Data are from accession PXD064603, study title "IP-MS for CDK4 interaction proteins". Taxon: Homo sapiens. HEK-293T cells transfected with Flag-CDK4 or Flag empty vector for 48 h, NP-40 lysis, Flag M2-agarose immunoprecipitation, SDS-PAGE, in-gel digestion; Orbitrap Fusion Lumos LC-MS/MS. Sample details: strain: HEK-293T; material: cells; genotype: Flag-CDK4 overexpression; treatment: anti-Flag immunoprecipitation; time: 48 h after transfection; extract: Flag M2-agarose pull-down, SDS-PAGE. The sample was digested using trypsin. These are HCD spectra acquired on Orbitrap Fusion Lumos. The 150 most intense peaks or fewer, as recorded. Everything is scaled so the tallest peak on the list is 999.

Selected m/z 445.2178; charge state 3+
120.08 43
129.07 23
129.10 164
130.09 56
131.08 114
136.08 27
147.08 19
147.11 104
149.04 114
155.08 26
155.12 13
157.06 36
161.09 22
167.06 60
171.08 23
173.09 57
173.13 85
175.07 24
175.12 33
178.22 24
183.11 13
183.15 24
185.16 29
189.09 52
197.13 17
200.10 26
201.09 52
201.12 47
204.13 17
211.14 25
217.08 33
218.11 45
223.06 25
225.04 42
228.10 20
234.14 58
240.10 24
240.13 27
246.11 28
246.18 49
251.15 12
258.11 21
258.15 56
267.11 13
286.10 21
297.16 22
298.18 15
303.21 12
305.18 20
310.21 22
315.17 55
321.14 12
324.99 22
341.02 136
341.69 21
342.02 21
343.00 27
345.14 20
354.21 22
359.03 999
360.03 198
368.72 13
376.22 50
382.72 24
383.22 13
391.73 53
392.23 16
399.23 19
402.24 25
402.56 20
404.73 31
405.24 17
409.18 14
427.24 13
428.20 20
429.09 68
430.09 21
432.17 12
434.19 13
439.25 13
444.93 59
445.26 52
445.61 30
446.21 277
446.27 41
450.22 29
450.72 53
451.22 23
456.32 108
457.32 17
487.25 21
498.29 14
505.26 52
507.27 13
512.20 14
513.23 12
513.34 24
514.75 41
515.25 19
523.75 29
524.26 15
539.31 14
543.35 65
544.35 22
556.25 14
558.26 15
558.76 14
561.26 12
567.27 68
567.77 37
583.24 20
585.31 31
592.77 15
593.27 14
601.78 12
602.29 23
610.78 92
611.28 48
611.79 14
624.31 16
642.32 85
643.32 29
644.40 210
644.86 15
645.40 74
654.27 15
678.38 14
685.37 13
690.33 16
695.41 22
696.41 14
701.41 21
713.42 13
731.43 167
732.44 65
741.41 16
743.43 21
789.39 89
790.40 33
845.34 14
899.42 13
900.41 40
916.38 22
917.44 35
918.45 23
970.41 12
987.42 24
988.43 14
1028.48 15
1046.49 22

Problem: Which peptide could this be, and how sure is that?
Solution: LSSEQFHEAASK [99%]

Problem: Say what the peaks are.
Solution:
129.10: y1-H2O
147.11: y1
610.78: y11^2
789.39: y7
173.13: a2
642.32: y6
567.27: y10^2
234.14: y2
130.09: y1-NH3
450.72: y8-NH3^2
505.26: y5
376.22: y4
611.28: y11^2+i
201.12: b2
120.08: immonium F
514.75: y9-H2O^2
567.77: y10^2+i
917.44: y8
790.40: y7+i
523.75: y9^2
643.32: y6+i
450.22: y8-H2O^2
451.22: y8-NH3^2+i
1046.49: y9
487.25: y5-H2O
305.18: y3
515.25: y9-H2O^2+i
624.31: y6-H2O
1028.48: y9-H2O
524.26: y9^2+i
558.26: y10-H2O^2
558.76: y10-H2O^2+i
611.79: y11^2+2i
183.11: b2-H2O
601.78: y11-H2O^2

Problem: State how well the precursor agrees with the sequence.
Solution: The calculated value is m/z 445.2176, and the resulting error is +0.4 ppm.

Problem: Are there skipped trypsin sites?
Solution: Zero missed sites.

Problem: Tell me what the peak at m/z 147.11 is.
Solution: The peak at m/z 147.11 is y1: the last residue (K), charge 1+.

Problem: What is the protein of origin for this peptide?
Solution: MICOS complex subunit MIC25 (CHCHD6, Q9BRQ6), residues 172 to 183.